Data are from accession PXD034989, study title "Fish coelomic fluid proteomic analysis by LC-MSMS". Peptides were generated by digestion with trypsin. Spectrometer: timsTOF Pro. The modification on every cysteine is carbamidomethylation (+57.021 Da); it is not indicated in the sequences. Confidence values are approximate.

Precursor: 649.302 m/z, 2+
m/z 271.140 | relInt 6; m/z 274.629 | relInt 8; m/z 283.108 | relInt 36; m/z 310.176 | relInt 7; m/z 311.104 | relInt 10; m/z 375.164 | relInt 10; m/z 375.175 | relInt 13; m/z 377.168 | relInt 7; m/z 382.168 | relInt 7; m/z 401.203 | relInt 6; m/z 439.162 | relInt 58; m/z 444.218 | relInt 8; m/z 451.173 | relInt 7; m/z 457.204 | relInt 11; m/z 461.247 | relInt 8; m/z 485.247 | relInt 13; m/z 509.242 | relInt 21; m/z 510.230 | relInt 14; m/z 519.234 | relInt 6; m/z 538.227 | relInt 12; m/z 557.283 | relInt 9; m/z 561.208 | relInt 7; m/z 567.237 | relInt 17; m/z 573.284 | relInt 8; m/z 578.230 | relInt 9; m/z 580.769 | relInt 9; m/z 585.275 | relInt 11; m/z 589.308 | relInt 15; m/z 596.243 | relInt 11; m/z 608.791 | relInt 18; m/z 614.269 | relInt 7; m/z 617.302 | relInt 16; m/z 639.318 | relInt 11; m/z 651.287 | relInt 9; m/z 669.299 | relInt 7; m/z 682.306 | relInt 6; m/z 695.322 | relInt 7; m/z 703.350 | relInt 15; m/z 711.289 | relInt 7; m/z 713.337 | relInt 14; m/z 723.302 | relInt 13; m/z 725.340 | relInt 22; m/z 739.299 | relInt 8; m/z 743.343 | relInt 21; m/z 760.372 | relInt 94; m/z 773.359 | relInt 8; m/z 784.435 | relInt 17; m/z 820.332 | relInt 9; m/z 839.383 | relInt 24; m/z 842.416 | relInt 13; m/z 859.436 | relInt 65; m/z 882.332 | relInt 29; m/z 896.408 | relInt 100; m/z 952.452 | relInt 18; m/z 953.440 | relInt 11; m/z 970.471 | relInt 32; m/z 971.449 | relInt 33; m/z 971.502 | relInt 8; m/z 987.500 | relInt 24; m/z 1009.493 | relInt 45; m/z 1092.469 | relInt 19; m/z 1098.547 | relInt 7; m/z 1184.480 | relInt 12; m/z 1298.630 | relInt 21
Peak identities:
461.247  y3 +WQK
589.308  y4 +Q
703.350  y5 +N
760.372  y6 +G
859.436  y7 +V
987.500  y8 +Q
311.104  b2 +M[+15.9949]Y
439.162  b3 +Q
538.227  b4 +V
444.218  y3-NH3
743.343  y6-NH3
842.416  y7-NH3
970.471  y8-NH3
375.164  b3-CH4SO
578.230  b5-NH3
820.332  b7-NH3
283.108  a2
617.302  parent-CH4SO(2+)
271.140  int. VGN
Match: M[+15.9949]YQVGNQWQK
Certainty: almost certain
Formula: C57H84N16O17S
Matched intensity: 41%
Bonds covered: 6 of 9